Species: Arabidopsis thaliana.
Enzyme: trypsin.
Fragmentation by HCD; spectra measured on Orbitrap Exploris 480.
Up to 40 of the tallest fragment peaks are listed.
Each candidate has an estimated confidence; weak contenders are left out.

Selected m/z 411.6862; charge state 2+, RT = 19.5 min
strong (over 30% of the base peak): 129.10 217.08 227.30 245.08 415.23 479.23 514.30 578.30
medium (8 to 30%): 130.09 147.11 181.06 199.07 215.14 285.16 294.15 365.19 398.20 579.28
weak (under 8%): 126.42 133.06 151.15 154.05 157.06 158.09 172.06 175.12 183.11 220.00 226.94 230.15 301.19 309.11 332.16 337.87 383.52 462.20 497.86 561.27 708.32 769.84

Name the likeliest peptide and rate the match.
DEVNAM(+15.99)K
Reliability: 0.99

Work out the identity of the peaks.
147.11,y(1)
294.15,y(2)
365.19,y(3)
479.23,y(4)
578.30,y(5)
245.08,b(2)
129.10,y(1)-H2O
130.09,y(1)-NH3
230.15,y(2)-CH4SO
301.19,y(3)-CH4SO
415.23,y(4)-CH4SO
462.20,y(4)-NH3
514.30,y(5)-CH4SO
217.08,a(2)
285.16,int(VNA)